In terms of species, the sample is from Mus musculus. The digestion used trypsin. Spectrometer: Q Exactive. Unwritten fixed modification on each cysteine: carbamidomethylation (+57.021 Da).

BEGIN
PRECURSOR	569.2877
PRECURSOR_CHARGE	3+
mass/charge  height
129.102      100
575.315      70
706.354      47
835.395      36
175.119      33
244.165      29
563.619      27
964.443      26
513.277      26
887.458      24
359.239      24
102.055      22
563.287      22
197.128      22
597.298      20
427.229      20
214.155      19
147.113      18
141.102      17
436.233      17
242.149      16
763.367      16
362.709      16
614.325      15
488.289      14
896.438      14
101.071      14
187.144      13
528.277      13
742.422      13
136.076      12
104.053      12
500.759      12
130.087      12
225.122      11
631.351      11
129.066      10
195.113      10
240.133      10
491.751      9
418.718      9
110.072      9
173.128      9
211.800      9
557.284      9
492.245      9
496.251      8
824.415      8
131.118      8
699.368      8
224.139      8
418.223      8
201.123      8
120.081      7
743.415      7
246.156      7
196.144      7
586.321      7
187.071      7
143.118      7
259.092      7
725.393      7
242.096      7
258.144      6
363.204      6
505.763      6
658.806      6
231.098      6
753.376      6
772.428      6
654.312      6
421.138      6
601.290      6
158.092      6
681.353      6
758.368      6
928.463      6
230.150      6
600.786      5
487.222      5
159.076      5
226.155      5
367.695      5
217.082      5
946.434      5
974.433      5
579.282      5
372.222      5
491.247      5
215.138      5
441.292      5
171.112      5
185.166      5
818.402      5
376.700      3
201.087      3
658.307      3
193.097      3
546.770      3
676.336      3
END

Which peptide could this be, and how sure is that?
- QLRDTKEEMSELAR (prob. 99%)

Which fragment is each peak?
y5 at 575.315, y6 at 706.354, y7 at 835.395, y1 at 175.119, precursor-17(3+) at 563.619, y8 at 964.443, b4 at 513.277, y3 at 359.239, E immonium at 102.055, precursor-18(3+) at 563.287, y10(2+) at 597.298, b7-18(2+) at 427.229, a2 at 214.155, b7(2+) at 436.233, b2 at 242.149, b6-18(2+) at 362.709, b5 at 614.325, y4 at 488.289, a1 at 101.071, b6 at 742.422, M immonium at 104.053, b8(2+) at 500.759, b2-17 at 225.122, int. KE-18 at 240.133, b8-18(2+) at 491.751, b8-17(2+) at 492.245, b4-17 at 496.251, b2-18 at 224.139, y2 at 246.156, int. EE at 259.092, b6-17 at 725.393, int. KE at 258.144, b6-17(2+) at 363.204, int. EE-28 at 231.098, b10-18(2+) isotope at 601.290, y1-17 at 158.092, int. TK at 230.150, b10-18(2+) at 600.786, int. DT at 217.082, y8-18 at 946.434, y9(2+) at 546.770

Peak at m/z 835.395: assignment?
m/z: 835.395 | Ion: y7 | Description: the last 7 residues (EMSELAR), charge 1+

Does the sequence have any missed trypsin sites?
The peptide has 2, after R3 and K6.

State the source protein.
Unconventional myosin-XVIIIa (Myo18a, Q9JMH9), residues 1875 to 1888.

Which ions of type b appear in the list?
b2, b4, b5, b6, b7 and b8.